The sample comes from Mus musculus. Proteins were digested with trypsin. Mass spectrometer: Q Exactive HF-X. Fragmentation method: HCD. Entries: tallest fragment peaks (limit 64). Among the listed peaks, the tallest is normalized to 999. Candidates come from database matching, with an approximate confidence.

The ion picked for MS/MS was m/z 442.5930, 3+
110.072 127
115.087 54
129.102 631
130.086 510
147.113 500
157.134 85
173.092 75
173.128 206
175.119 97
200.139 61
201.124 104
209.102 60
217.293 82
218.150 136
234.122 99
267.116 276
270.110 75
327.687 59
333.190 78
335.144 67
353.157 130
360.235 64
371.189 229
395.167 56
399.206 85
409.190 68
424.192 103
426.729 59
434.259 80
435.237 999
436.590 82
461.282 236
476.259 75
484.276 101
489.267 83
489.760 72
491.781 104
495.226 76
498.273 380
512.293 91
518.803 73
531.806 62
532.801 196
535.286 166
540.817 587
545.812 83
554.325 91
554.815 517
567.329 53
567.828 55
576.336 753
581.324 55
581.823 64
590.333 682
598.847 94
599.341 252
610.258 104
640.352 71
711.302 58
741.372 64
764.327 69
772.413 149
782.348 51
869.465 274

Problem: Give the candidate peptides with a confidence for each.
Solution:
#1 QRNLPRETLAK [firm, 99%]

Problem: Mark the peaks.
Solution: 147.11 y(1) | 218.15 y(2) | 399.21 b(3) | 512.29 b(4) | 498.27 b(8)^2+ | 554.82 b(9)^2+ | 590.33 b(10)^2+ | 129.10 y(1)-H2O | 130.09 y(1)-NH3 | 200.14 y(2)-H2O | 201.12 y(2)-NH3 | 489.27 b(8)-H2O^2+ | 489.76 b(8)-NH3^2+ | 545.81 b(9)-H2O^2+ | 581.32 b(10)-H2O^2+ | 581.82 b(10)-NH3^2+ | 436.59 parent-H2O^3+